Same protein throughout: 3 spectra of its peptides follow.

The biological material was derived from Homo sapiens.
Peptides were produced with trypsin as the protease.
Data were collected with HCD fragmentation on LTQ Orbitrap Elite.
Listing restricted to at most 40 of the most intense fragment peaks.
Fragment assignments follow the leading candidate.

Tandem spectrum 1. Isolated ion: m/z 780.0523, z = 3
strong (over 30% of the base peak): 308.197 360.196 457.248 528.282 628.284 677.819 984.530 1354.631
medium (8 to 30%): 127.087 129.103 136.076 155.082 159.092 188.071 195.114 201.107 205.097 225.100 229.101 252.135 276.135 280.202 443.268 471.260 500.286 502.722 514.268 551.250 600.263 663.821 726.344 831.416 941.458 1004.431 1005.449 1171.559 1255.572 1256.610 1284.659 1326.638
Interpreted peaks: b13 = 1354.63, y4 = 457.25, b13 2+ = 677.82, int. PPLYG = 528.28, b12 2+ = 628.28, int. PPL = 308.20, y3 = 360.20, y9 = 984.53, a13 = 1326.64, int. GP = 155.08, int. PPLY = 471.26, b14 2+ = 726.34, int. GPP = 252.14, imm(Y) = 136.08, b18 2+ = 941.46, b9 = 1004.43, b5 = 600.26, int. PM = 229.10, b10 2+ = 551.25, b2 = 225.10, int. PM-CO = 201.11, b9 2+ = 502.72, b12 = 1255.57, int. GP-CO = 127.09, int. PP = 195.11, y5 = 514.27, b16 2+ = 831.42
Top candidate: SHHTHPSYGPPGVPPLYGPPML
ID confidence: 0.99

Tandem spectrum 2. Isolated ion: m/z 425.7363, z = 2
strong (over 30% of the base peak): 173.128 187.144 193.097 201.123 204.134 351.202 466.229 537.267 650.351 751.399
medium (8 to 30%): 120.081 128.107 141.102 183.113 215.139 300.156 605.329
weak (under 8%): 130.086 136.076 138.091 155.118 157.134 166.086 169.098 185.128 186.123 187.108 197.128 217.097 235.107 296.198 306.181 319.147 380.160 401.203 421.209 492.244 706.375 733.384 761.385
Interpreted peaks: y3 = 351.20, y5 = 537.27, y6 = 650.35, a2 = 173.13, y7 = 751.40, y2 = 204.13, b2 = 201.12, y4 = 466.23, int. TL-CO = 187.14, b2-H2O = 183.11, int. LAD = 300.16, int. TL = 215.14, imm(F) = 120.08, y2-H2O = 186.12, b3-H2O = 296.20, int. TLAD = 401.20, int. LA-CO = 157.13, int. TL-H2O = 197.13, int. LA = 185.13, y7-H2O = 733.38, y2-NH3 = 187.11
Top candidate: VTLADFKG
ID confidence: 0.99

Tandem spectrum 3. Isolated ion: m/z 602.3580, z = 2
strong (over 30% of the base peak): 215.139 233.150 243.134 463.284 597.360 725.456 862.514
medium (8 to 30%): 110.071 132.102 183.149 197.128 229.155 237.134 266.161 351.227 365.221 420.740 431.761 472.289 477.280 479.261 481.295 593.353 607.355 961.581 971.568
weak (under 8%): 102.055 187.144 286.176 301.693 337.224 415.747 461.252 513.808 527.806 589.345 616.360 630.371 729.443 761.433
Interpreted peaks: a2 = 215.14, y6 = 597.36, b2 = 243.13, y2 = 233.15, y7 = 725.46, y8 = 862.51, y9-H2O 2+ = 472.29, imm(H) = 110.07, y8 2+ = 431.76, y9 = 961.58, y9 2+ = 481.30, parent-H2O 2+ = 593.35, int. HK = 266.16, b5 = 607.36, b4 = 479.26, int. VH = 237.13, b9-H2O 2+ = 477.28, b8-H2O 2+ = 420.74, y1 = 132.10, b9 = 971.57, b7 = 761.43, b4-H2O = 461.25, b10-H2O 2+ = 527.81, a1 = 102.06, b5-H2O = 589.35
Top candidate: EIVHKPGPITL
ID confidence: 0.99

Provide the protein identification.
Segment polarity protein dishevelled homolog DVL-3 (DVL3, Q92997).

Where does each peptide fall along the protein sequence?
VTLADFKG (28-35), EIVHKPGPITL (321-331), SHHTHPSYGPPGVPPLYGPPML (646-667).

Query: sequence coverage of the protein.
They cover 6% of the protein, 41 of its 716 residues.